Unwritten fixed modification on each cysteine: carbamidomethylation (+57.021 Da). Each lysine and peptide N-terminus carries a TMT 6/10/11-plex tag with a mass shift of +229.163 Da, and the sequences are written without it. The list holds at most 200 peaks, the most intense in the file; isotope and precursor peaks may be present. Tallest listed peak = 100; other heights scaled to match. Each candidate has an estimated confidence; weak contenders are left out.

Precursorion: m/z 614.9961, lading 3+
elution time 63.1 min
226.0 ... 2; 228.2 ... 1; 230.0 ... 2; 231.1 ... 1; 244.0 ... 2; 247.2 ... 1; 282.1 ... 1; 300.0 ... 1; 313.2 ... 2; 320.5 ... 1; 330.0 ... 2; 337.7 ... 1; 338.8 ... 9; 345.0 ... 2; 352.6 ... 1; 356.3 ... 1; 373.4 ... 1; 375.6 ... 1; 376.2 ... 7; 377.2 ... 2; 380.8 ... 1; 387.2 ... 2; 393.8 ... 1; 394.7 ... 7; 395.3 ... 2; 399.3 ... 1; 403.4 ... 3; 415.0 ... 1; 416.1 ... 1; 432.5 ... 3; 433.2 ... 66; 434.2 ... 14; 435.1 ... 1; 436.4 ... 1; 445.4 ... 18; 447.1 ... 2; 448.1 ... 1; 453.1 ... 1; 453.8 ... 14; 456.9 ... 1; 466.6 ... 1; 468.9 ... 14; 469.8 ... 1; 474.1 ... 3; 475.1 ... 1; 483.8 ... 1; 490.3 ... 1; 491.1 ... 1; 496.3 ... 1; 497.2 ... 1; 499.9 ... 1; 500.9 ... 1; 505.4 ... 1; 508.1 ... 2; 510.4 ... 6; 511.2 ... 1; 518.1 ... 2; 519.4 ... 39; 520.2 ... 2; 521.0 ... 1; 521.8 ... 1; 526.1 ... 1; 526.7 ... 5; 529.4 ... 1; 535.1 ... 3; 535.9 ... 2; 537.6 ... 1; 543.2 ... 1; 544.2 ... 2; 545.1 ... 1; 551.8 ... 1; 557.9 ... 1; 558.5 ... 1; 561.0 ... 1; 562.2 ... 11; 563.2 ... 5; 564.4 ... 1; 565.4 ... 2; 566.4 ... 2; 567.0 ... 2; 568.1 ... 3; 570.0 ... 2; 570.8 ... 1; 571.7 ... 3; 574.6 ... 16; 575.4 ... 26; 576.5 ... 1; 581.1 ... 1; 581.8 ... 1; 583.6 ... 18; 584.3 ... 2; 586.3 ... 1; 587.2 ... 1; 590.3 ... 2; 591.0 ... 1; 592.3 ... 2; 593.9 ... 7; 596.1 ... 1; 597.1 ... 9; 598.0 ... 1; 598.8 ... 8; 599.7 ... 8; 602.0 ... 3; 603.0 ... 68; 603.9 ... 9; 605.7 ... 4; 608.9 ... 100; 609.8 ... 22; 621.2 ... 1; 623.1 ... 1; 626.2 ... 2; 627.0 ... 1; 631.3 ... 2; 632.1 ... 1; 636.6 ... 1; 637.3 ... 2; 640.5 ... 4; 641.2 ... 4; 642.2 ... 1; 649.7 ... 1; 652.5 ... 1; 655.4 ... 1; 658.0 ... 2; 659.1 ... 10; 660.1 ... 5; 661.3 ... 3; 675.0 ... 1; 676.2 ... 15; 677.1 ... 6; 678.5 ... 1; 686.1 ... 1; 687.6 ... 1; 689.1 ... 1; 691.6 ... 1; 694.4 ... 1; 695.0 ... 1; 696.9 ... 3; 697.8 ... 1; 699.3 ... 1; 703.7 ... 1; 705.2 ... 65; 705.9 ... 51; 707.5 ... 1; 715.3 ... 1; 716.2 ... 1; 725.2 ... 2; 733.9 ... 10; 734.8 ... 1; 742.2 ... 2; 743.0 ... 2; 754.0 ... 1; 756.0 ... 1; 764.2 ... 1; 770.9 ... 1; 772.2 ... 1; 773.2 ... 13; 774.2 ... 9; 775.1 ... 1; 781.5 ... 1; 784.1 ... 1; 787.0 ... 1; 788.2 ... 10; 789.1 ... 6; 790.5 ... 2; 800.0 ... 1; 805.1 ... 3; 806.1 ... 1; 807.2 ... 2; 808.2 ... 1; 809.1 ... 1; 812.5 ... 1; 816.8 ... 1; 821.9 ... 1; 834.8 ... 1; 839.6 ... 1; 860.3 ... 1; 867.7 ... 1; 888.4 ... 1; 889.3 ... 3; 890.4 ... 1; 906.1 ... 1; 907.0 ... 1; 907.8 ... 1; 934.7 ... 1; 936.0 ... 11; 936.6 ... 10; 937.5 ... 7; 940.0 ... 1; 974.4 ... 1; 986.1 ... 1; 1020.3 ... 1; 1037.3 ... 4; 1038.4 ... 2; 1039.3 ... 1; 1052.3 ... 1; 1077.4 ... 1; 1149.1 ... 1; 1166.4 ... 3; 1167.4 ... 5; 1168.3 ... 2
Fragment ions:
376.2 → y1
433.2 → y2
562.2 → y3
676.2 → y4
338.8 → y4++
805.1 → y5
453.8 → y6++
535.1 → y7++
603.0 → b3
773.2 → b5
468.9 → b6++
1037.3 → b7
519.4 → b7++
1166.4 → b8
583.6 → b8++
705.2 → b10++
659.1 → y4-NH3
788.2 → y5-NH3
574.6 → b8-H2O++
733.9 → b11++ or y11-NH3++
608.9 → precursor-H2O+++
377.2 → y1 13C
434.2 → y2 13C
563.2 → y3 13C
603.9 → b3 13C
677.1 → y4 13C
789.1 → y5-NH3 13C
806.1 → y5 13C
1038.4 → b7 13C
Interpretation: EMLGLYTENEGK isolated at M+1
Confidence: 0.90
Also possible: AGFGNNFTTVDNK, 0.05
Another sequence also explains some of the peaks.
PTMs: only the fixed ones
Intensity explained: 58%
Bonds covered: 8 of 11
Measured neutral mass: 1841.966 Da (M+1 peak)
Order not shown by the fragments: E1-L3, G4-L5

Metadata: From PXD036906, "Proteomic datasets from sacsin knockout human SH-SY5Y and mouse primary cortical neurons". Organism: Mus musculus. Peptides were generated by digestion with trypsin. Fragmentation method: CID. Fragment masses are of low resolution, good to about 0.5 m/z.